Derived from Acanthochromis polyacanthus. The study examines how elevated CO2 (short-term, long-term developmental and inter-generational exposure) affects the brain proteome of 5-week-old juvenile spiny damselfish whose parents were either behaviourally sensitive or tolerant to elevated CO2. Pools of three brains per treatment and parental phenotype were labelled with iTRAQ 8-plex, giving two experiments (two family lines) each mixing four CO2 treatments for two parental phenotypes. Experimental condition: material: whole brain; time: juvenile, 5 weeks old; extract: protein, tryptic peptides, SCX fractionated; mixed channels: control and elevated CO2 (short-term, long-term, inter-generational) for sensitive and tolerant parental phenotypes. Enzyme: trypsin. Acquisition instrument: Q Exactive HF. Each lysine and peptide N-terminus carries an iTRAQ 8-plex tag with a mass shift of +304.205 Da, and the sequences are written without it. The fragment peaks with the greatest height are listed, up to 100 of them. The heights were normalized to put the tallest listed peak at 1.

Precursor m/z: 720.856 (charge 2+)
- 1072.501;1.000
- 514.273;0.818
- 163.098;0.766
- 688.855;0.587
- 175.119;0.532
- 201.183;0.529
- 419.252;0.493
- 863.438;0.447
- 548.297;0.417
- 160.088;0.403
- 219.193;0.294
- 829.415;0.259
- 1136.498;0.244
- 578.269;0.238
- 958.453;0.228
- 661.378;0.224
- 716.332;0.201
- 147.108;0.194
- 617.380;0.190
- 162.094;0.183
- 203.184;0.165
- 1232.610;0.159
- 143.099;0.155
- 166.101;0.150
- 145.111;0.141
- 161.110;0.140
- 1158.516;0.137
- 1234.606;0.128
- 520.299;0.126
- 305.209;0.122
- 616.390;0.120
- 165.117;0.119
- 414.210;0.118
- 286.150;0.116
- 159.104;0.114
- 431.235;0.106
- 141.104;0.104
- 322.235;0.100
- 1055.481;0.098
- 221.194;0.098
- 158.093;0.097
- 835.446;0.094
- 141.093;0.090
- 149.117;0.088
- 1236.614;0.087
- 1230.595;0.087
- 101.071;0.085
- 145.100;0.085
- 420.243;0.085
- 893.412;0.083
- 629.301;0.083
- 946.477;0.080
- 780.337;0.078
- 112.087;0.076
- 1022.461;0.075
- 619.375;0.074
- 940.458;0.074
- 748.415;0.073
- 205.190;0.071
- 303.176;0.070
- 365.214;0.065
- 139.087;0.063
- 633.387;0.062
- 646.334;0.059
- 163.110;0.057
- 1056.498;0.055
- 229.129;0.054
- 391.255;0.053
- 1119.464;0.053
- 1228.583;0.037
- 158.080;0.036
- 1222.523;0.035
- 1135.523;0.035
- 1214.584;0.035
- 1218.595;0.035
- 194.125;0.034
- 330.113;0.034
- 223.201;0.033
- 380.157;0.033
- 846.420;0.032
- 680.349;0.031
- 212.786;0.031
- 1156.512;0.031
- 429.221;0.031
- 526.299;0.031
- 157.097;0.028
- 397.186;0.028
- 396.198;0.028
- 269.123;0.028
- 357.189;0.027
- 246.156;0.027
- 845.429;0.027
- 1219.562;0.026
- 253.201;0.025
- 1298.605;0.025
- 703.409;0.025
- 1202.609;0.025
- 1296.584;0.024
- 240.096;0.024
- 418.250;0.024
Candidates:
1. NELSDM[Oxidation]QQR	firm
Bond coverage: 8 of 8
Protein: Multifunctional fusion protein (A0A3Q1FBZ5)
Residues: 9-17
Observed mass: 1439.697 Da
Assigned peaks: 175.119 (y1), 303.176 (y2), 431.235 (y3), 578.269 (y4), 780.337 (y6), 893.412 (y7), 1022.461 (y8), 419.252 (b1), 548.297 (b2), 661.378 (b3), 748.415 (b4), 863.438 (b5), 158.093 (y1-NH3), 286.150 (y2-NH3), 414.210 (y3-NH3), 514.273 (y4-CH4SO), 629.301 (y5-CH4SO), 716.332 (y6-CH4SO), 829.415 (y7-CH4SO), 958.453 (y8-CH4SO), 845.429 (b5-H2O), 846.420 (b5-NH3), 946.477 (b6-CH4SO), 391.255 (a1), 520.299 (a2), 633.387 (a3), 835.446 (a5), 688.855 (precursor-CH4SO 2+), 101.071 (immonium Q), 112.087 (immonium R-NH3), 305.209 (tag ion)